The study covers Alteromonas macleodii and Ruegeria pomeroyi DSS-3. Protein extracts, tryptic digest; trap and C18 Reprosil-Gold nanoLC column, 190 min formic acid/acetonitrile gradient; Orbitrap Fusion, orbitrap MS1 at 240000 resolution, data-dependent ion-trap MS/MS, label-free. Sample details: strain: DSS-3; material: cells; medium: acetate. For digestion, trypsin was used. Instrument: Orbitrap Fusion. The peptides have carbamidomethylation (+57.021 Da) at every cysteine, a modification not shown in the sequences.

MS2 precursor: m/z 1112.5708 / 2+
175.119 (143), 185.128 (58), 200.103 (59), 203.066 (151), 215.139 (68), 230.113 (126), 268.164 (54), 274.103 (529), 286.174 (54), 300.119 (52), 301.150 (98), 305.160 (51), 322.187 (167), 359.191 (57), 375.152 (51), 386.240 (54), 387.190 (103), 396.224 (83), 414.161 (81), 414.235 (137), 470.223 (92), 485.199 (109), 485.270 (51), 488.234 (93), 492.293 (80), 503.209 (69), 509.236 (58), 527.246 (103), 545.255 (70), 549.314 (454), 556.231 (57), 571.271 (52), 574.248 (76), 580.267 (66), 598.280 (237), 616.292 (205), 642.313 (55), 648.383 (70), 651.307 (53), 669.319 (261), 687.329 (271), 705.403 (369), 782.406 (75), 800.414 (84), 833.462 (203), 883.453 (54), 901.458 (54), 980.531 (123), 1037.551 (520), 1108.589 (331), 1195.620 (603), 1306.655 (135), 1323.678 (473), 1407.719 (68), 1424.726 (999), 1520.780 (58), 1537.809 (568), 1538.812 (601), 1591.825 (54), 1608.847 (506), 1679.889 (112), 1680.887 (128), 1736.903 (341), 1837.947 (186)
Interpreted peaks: y1 +R (175.119) | y2 +F (322.187) | y4 +GI (492.293) | y5 +G (549.314) | y6 +V (648.383) | y7 +G (705.403) | y8 +Q (833.462) | y9 +F (980.531) | y10 +G (1037.551) | y11 +A (1108.589) | y12 +S (1195.620) | y13 +Q (1323.678) | y14 +T (1424.726) | y15 +L (1537.809) | y16 +A (1608.847) | y17 +A (1679.889) | y18 +G (1736.903) | y19 +T (1837.947) | b2 +SD (203.066) | b3 +A (274.103) | b4 +L (387.190) | b5 +T (488.234) | b6 +G (545.255) | b7 +A (616.292) | b8 +A (687.329) | b9 +L (800.414) | b10 +T (901.458) | y2-NH3 (305.160) | y13-NH3 (1306.655) | y15-NH3 (1520.780) | y16-NH3 (1591.825) | b5-H2O (470.223) | b6-H2O (527.246) | b7-H2O (598.280) | b8-H2O (669.319) | b9-H2O (782.406) | b10-H2O (883.453) | a4 (359.191) | internal AL (185.128) | internal GAA (200.103) | internal LT (215.139) | internal TQ (230.113) | internal ALT-H2O (268.164) | internal ALT (286.174) | internal TGAA (301.150) | internal ALTQ (414.235) | y15 iso1 (1538.812) | y17 iso1 (1680.887)
Top candidate: SDALTGAALTQSAGFQGVGGIFR, probability 0.99
Molecular formula: C97H154N28O32
Mass error: -0.6 ppm
Intensity explained: 91%
Backbone bonds with an ion: 20 of 22
Source protein: Leucine-binding protein domain-containing protein (SPO0398, Q5LWE4)
Protein positions: 333-355
Species: Ruegeria pomeroyi